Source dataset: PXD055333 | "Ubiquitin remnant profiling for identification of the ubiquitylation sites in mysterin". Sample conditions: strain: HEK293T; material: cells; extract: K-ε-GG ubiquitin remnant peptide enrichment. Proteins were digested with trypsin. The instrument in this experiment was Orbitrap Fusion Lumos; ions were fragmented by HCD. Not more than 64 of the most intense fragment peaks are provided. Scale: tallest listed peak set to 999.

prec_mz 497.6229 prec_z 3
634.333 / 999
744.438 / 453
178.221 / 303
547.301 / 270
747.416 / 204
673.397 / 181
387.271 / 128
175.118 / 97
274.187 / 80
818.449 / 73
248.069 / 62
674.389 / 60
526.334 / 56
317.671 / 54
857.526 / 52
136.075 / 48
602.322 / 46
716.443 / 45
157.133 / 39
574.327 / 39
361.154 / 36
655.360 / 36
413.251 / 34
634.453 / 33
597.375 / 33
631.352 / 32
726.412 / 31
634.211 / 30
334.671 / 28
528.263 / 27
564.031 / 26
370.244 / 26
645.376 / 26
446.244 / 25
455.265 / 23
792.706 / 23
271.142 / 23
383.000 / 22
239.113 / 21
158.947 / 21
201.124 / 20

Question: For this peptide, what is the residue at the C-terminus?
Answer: It is arginine (R).

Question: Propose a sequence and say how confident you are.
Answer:
#1 VK[+114.0429]ALFAISC[+57.0215]LVR (very high)

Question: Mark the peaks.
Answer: {"175.12": "y1", "201.12": "int(IS)", "248.07": "int(SC[+57.0215])", "274.19": "y2", "317.67": "y5²⁺", "361.15": "int(ISC[+57.0215])", "370.24": "y3-NH3", "387.27": "y3", "413.25": "b3", "526.33": "b4", "547.30": "y4", "634.33": "y5", "673.40": "b5", "716.44": "a6", "744.44": "b6", "747.42": "y6", "818.45": "y7", "857.53": "b7"}

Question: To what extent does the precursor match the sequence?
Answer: Calculation gives m/z 497.6219, hence an error of +2.0 ppm.

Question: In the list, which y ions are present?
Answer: y1, y2, y3, y4, y5, y6 and y7.